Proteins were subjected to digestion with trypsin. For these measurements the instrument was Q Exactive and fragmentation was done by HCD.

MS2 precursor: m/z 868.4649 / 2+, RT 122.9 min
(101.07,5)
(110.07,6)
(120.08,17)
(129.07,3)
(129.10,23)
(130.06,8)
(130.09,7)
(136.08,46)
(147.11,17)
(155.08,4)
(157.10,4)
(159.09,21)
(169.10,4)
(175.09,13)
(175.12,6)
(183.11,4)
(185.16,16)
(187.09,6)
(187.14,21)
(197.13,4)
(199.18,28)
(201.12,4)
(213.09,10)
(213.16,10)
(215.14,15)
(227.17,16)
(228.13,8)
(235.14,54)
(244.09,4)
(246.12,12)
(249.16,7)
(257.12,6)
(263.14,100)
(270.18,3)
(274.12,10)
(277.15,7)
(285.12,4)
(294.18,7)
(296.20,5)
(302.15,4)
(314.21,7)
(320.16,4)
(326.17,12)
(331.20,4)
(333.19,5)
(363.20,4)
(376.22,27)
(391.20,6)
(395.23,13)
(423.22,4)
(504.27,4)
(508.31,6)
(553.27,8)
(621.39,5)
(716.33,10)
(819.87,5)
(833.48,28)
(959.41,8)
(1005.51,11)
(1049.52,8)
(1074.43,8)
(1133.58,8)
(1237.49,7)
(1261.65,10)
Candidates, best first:
#1 VYIVGAGAGDPDLLTFK (99%)
PTMs: none; Chemical formula: C81H126N18O24; Calculated monoisotopic mass: 1734.9192 Da; Matched intensity: 73%; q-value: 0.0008; Observed mass: 1734.915 Da
Explained peaks:
| m/z | ion |
|---|---|
| 147.11 | y1 |
| 294.18 | y2 |
| 395.23 | y3 |
| 508.31 | y4 |
| 621.39 | y5 |
| 833.48 | y7 |
| 1005.51 | y9 |
| 1133.58 | y11 |
| 1261.65 | y13 |
| 263.14 | b2 |
| 376.22 | b3 |
| 129.10 | y1-18 |
| 130.09 | y1-17 |
| 277.15 | y2-17 |
| 235.14 | a2 |
| 101.07 | int(GA-28) |
| 129.07 | int(GA) |
| 157.10 | int(VG) |
| 185.16 | int(IV-28) |
| 187.14 | int(LT-28) |
| 197.13 | int(LT-18) |
| 199.18 | int(LL-28) |
| 213.09 | int(DP) |
| 213.16 | int(IV) |
| 215.14 | int(LT) |
| 227.17 | int(LL) |
| 228.13 | int(VGA) |
| 244.09 | int(AGD) |
| 257.12 | int(GAGA) |
| 270.18 | int(IVG) |
| 326.17 | int(PDL) |
| 120.08 | immonium F |
| 136.08 | immonium Y |